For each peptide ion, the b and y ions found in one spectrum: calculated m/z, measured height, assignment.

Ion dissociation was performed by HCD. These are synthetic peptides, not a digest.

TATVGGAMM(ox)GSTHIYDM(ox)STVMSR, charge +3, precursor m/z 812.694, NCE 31
(173.092 100%) "b_2"
(175.119 52%) "y_1"
(262.151 29%) "y_2"
(274.140 62%) "b_3"
(297.157 13%) "y_5++"
(393.191 2%) "y_3"
(430.230 9%) "b_5"
(492.260 7%) "y_4"
(558.288 5%) "b_7"
(593.308 6%) "y_5"
(609.766 4%) "b_13++"
(678.308 3%) "y_11++"
(680.340 11%) "y_6"
(772.348 6%) "y_13++"
(800.858 9%) "y_14++"
(805.353 3%) "b_16++"
(827.375 17%) "y_7"
(874.376 11%) "y_15++"
(878.871 2%) "b_17++"
(939.896 28%) "y_16++"
(942.402 11%) "y_8"
(972.910 10%) "b_19++"
(1003.926 5%) "y_18++"
(1032.436 45%) "y_19++"
(1081.970 35%) "y_20++"
(1087.965 8%) "b_21++"
(1105.465 14%) "y_9"
(1218.549 9%) "y_10"
(1456.656 5%) "y_12"
(1600.709 5%) "y_14"

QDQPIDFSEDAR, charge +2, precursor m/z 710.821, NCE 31
(175.119 31%) "y_1"
(244.093 42%) "b_2"
(246.156 59%) "y_2"
(361.183 15%) "y_3"
(372.151 33%) "b_3"
(420.180 1%) "y_7++"
(476.722 1%) "y_8++"
(490.226 7%) "y_4"
(525.249 18%) "y_9++"
(577.258 27%) "y_5"
(582.288 1%) "b_5"
(697.315 1%) "b_6"
(724.326 40%) "y_6"
(839.353 53%) "y_7"
(844.384 1%) "b_7"
(952.437 21%) "y_8"
(1049.490 100%) "y_9"
(1177.548 6%) "y_10"
(1292.575 5%) "y_11"

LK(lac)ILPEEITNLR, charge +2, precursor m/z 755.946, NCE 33
(175.119 12%) "y_1"
(288.203 2%) "y_2"
(314.207 70%) "b_2"
(402.246 2%) "y_3"
(427.292 34%) "b_3"
(486.261 6%) "y_8++"
(503.294 2%) "y_4"
(540.376 2%) "b_4"
(542.803 1%) "y_9++"
(616.378 5%) "y_5"
(745.420 7%) "y_6"
(971.516 100%) "y_8"
(1084.600 38%) "y_9"
(1197.684 43%) "y_10"

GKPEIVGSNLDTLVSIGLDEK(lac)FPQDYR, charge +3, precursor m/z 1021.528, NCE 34
(175.119 45%) "y_1"
(186.124 23%) "b_2"
(338.182 89%) "y_2"
(453.209 9%) "y_3"
(678.321 100%) "y_5"
(681.393 7%) "b_7"
(825.389 54%) "y_6"
(995.552 17%) "b_10"
(1025.505 20%) "y_7"
(1034.515 9%) "y_17++"
(1154.548 22%) "y_8"
(1269.575 42%) "y_9"
(1324.711 10%) "b_13"
(1363.200 16%) "b_25++"
(1382.659 15%) "y_10"
(1423.779 19%) "b_14"
(1439.680 49%) "y_11"
(1639.796 16%) "y_13"

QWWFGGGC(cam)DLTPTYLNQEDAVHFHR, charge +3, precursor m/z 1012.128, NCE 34
(175.119 82%) "y_1"
(312.178 36%) "y_2"
(315.145 47%) "b_2"
(459.246 49%) "y_3"
(501.224 36%) "b_3"
(596.305 67%) "y_4"
(626.794 12%) "y_10++"
(648.293 6%) "b_4"
(695.374 23%) "y_5"
(764.868 6%) "y_12++"
(766.411 71%) "y_6"
(815.392 11%) "y_13++"
(863.918 37%) "y_14++"
(881.438 37%) "y_7"
(914.442 15%) "y_15++"
(1010.480 38%) "y_8"
(1138.539 30%) "y_9"
(1194.045 18%) "y_21++"
(1252.582 77%) "y_10"
(1267.579 8%) "y_22++"
(1365.666 41%) "y_11"
(1629.777 9%) "y_13"
(1726.830 100%) "y_14"
(1827.877 10%) "y_15"

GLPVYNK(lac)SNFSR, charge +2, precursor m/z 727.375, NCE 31
(171.113 3%) "b_2"
(175.119 100%) "y_1"
(262.151 6%) "y_2"
(268.166 7%) "b_3"
(367.234 3%) "b_4"
(409.219 6%) "y_3"
(462.730 1%) "y_7++"
(523.262 8%) "y_4"
(523.269 8%) "b_9++"
(544.262 5%) "y_8++"
(610.294 10%) "y_5"
(642.323 30%) "y_10++"
(810.410 12%) "y_6"
(844.456 1%) "b_7"
(924.453 20%) "y_7"
(1087.517 39%) "y_8"
(1186.585 6%) "y_9"
(1283.638 8%) "y_10"

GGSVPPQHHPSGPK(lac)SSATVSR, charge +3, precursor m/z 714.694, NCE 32
(115.050 2%) "b_2"
(175.119 9%) "y_1"
(202.082 20%) "b_3"
(262.151 2%) "y_2"
(301.151 5%) "b_4"
(361.219 1%) "y_3"
(495.256 1%) "b_6"
(502.772 10%) "y_9++"
(531.283 2%) "y_10++"
(541.262 2%) "b_11++"
(620.336 2%) "y_6"
(623.315 21%) "b_7"
(623.325 21%) "y_12++"
(707.368 7%) "y_7"
(760.374 3%) "b_8"
(760.384 3%) "y_14++"
(872.940 10%) "y_16++"
(891.432 1%) "b_18++"
(897.433 7%) "b_9"
(907.484 1%) "y_8"
(921.466 100%) "y_17++"
(1004.537 2%) "y_9"
(1061.559 9%) "y_10"
(1138.539 1%) "b_12"
(1148.591 2%) "y_11"
(1245.643 13%) "y_12"
(1519.761 1%) "y_14"

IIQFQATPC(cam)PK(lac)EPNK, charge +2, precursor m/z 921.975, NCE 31
(147.113 11%) "y_1"
(227.175 51%) "b_2"
(261.156 18%) "y_2"
(355.234 100%) "b_3"
(358.208 87%) "y_3"
(487.251 20%) "y_4"
(502.302 19%) "b_4"
(630.361 4%) "b_5"
(701.398 5%) "b_6"
(784.420 61%) "y_6"
(802.446 2%) "b_7"
(808.891 2%) "y_13++"
(848.922 2%) "b_14++"
(899.499 1%) "b_8"
(944.451 2%) "y_7"
(1341.647 2%) "y_11"